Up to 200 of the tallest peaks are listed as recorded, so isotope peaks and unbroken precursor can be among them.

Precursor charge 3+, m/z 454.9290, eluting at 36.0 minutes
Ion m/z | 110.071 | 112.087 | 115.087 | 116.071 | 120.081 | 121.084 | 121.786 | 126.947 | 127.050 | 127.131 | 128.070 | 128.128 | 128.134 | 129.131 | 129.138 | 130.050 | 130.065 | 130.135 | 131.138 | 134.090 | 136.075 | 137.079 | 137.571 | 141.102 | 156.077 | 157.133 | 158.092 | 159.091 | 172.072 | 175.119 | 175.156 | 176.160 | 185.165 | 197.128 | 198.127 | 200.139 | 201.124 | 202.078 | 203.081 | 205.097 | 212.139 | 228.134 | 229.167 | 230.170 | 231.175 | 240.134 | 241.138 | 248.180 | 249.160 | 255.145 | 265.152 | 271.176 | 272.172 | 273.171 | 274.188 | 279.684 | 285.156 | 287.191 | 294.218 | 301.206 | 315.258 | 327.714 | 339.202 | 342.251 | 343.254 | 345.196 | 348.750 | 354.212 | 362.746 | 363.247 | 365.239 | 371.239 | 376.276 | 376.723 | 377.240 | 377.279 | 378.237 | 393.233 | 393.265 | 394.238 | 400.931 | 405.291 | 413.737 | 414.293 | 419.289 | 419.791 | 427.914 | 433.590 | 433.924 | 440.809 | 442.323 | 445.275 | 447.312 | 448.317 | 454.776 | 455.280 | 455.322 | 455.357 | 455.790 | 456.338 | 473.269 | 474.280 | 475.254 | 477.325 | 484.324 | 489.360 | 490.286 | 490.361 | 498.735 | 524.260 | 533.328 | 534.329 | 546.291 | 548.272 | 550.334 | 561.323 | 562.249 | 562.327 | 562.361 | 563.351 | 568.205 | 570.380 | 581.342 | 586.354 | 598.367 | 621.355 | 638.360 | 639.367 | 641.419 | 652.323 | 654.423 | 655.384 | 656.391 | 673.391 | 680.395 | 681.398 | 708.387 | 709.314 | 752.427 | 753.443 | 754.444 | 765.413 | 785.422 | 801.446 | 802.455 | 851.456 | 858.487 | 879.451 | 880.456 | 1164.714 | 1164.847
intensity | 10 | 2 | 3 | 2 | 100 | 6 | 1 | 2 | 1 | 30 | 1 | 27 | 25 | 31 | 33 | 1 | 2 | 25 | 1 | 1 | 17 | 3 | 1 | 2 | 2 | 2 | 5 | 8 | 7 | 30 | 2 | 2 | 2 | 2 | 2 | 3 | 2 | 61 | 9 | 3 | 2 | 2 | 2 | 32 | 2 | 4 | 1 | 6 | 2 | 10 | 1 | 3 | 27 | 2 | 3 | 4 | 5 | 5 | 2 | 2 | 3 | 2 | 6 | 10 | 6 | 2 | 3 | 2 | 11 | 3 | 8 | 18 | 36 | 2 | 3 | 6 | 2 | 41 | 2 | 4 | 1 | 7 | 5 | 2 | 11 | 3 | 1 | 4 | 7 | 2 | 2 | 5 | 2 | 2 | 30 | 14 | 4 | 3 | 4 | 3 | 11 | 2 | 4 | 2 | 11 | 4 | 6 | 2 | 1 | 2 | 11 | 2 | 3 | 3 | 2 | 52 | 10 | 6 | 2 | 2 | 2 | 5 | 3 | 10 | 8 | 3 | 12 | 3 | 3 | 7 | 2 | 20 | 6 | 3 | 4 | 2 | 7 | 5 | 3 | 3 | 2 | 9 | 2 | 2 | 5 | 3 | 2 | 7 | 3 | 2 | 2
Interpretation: (tmt)-YPAFGNLVPR
Probability correct: 99%
Competing matches: none
Modifications: a TMT 6/10/11-plex tag on the N-terminus
Elemental formula: C62[13C]4H100N15[15N]O15
Matched intensity: 59%
Backbone bonds with an ion: 9 of 9
Identified fragments:
175.119  y(1)
272.172  y(2)
371.239  y(3)
484.324  y(4)
598.367  y(5)
655.384  y(6)
802.455  y(7)
393.233  b(1)
490.286  b(2)
561.323  b(3)
708.387  b(4)
765.413  b(5)
879.451  b(6)
158.092  y(1)-NH3
255.145  y(2)-NH3
354.212  y(3)-NH3
581.342  y(5)-NH3
638.360  y(6)-NH3
785.422  y(7)-NH3
365.239  a(1)
533.328  a(3)
680.395  a(4)
851.456  a(6)
172.072  GN internal
197.128  VP internal
200.139  NL-CO internal
205.097  FG internal
228.134  NL internal
285.156  GNL internal
112.087  R-NH3 immonium
120.081  F immonium
136.075  Y immonium
230.170  tag ion
127.131  reporter
128.128  reporter
128.134  reporter
129.131  reporter
129.138  reporter
130.135  reporter
131.138  reporter
121.084  F immonium M+1
137.079  Y immonium M+1
231.175  tag ion M+1
394.238  b(1) M+1
534.329  a(3) M+1
562.327  b(3) M+1
639.367  y(6)-NH3 M+1
656.391  y(6) M+1
681.398  a(4) M+1
880.456  b(6) M+1

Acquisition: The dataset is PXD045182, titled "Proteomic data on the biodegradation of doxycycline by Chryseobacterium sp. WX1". The specimen is from Chryseobacterium sp. P567. The sample: strain: WX1; material: cells; time: 24 h; medium: doxycycline degradation medium. Digestion protease: trypsin. Data were collected with HCD fragmentation on Orbitrap Exploris 480.